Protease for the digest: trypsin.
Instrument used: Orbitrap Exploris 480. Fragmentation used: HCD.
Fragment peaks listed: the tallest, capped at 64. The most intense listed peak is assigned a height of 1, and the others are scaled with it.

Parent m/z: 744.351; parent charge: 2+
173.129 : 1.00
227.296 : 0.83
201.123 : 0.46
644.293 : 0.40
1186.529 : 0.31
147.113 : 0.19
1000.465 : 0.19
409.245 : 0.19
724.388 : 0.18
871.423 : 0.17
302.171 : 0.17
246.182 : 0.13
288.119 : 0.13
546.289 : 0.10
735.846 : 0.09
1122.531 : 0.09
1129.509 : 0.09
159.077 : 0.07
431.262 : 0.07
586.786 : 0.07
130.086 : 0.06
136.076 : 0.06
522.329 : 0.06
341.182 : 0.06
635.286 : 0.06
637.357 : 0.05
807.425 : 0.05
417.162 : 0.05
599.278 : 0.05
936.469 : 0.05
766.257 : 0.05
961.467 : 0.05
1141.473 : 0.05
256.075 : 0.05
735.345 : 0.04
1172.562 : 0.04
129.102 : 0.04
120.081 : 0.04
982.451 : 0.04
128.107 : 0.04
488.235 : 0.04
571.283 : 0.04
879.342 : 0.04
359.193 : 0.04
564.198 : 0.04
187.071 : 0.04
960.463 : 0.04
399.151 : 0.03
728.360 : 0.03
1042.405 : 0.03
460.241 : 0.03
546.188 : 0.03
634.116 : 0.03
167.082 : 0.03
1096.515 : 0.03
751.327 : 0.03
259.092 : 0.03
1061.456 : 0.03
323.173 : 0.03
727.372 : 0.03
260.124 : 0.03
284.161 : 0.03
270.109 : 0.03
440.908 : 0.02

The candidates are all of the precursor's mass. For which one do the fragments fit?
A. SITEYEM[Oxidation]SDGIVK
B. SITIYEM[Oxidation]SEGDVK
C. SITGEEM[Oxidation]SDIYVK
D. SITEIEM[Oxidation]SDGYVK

C - SITGEEM[Oxidation]SDIYVK. b and y ions matched in the spectrum: 6 for A, 6 for B, 15 for C and 7 for D.

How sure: almost certain, 99%
Fragment assignments: 129.102: y1-H2O | 130.086: y1-NH3 | 136.076: immonium Y | 147.113: y1 | 159.077: int TG | 173.129: a2 | 187.071: int GE | 201.123: b2 | 246.182: y2 | 259.092: int EE | 270.109: int TGE-H2O | 284.161: b3-H2O | 288.119: int TGE | 302.171: b3 | 341.182: b4-H2O | 359.193: b4 | 409.245: y3 | 417.162: int TGEE | 460.241: a5 | 488.235: b5 | 522.329: y4 | 635.286: y11-H2O++ | 637.357: y5 | 644.293: y11++ | 724.388: y6 | 735.345: p-H2O++ | 807.425: y7-CH4SO | 871.423: y7 | 936.469: y8-CH4SO | 982.451: y8-H2O | 1000.465: y8 | 1122.531: y10-CH4SO | 1129.509: y9 | 1186.529: y10